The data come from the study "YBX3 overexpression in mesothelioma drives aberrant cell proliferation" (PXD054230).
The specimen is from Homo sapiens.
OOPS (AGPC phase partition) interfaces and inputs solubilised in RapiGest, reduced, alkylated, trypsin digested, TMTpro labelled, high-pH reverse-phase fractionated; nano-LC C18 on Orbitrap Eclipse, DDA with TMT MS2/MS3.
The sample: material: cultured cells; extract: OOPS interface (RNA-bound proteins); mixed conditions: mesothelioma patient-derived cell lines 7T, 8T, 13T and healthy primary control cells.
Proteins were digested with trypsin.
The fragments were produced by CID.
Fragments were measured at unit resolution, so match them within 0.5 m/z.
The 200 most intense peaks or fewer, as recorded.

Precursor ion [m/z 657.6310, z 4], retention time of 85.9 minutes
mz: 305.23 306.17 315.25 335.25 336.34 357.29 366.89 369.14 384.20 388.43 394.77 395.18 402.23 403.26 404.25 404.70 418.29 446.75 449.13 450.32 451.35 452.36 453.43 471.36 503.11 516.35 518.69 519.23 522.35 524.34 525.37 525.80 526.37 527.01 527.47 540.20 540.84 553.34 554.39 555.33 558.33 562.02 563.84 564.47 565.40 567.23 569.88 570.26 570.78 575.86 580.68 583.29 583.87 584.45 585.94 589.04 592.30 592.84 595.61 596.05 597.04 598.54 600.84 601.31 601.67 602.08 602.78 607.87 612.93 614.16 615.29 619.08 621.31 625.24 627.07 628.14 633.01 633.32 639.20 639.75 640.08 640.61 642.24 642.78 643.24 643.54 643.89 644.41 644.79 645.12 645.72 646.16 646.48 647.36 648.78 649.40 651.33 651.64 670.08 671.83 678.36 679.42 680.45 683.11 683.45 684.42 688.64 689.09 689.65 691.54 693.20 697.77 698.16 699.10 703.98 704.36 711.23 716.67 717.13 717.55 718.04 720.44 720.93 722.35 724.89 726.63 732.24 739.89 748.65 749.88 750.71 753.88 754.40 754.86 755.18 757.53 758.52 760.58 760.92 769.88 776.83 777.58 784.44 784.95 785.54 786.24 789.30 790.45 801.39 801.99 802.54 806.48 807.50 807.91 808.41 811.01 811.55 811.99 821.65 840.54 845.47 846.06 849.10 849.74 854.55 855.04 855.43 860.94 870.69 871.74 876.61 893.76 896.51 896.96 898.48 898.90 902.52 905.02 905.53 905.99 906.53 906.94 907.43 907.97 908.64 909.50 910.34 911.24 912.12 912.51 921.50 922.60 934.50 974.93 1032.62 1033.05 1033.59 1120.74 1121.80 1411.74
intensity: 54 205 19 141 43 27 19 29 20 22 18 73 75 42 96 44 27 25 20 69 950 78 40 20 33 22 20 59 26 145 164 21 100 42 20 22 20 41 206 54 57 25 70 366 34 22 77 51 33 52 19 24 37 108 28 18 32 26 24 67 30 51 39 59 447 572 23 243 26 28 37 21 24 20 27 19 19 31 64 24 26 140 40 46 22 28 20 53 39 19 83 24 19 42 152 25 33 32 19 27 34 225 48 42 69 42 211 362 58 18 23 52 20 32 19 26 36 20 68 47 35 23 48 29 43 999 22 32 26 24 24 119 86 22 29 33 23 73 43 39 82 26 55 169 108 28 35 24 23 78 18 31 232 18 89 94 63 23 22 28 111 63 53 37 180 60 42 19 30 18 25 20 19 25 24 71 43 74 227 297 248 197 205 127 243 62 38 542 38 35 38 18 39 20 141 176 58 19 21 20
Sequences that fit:
1) [TMTpro]-SK[TMTpro]VEDPEINSIQDIK[TMTpro] - 0.99
Molecular formula: C97[13C]21H198N22[15N]6O37 | Mass error: -1.9 ppm | Explained intensity: 26% | From protein: Protein RRP5 homolog (PDCD11, Q14690) | Position in protein: 1308-1322 | Species: Homo sapiens | Residues whose order the peaks leave open: S1-D5, P6-I8
Interpreted peaks:
y1: 451.35
y1 M+1: 452.36
y2: 564.47
y2 M+1: 565.40
b5²⁺: 584.45
y3: 679.42
y3 M+1: 680.45
b7-H2O²⁺: 688.64
b8²⁺: 753.88
y4: 807.50
b9²⁺: 811.01
b10-H2O²⁺: 845.47
b10²⁺: 854.55
b3-H2O: 905.53
b3-NH3: 906.53
b11²⁺: 911.24
b13²⁺: 1033.05